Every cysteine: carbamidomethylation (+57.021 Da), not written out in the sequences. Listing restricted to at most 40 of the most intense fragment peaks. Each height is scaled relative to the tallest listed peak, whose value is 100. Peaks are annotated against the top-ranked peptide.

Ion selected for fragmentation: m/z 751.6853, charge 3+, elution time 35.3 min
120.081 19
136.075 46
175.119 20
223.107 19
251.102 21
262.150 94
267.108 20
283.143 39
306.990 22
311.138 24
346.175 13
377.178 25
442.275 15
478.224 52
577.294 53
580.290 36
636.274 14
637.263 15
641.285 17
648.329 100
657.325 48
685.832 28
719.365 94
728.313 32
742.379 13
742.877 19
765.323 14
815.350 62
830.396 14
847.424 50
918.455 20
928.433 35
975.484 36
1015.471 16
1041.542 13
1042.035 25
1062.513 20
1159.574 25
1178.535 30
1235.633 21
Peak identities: F immonium 120.081; Y immonium 136.075; y1 175.119; y2 262.150; a2 283.143; b2 311.138; y3 377.178; y4 478.224; y5 577.294; y12(2+) 580.290; b6-H2O 636.274; b6-NH3 637.263; y6 648.329; y14(2+) 657.325; y15(2+) 685.832; y7 719.365; b7-NH3 765.323; y8-NH3 830.396; y8 847.424; y9 918.455; y10 975.484; y11 1062.513; y12 1159.574
Interpretation: FYNTGAQTGPGPSGAQAAVTDSR
Match confidence: 0.99
Not ruled out: none close
Modified residues: none
Explained intensity: 69%
Species: Homo sapiens
Neutral mass: 2252.034 Da
Order not shown by the fragments: F1-Y2, N3-T8, P10-G11

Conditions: The sample is from Homo sapiens. MS/MS fragmentation: HCD.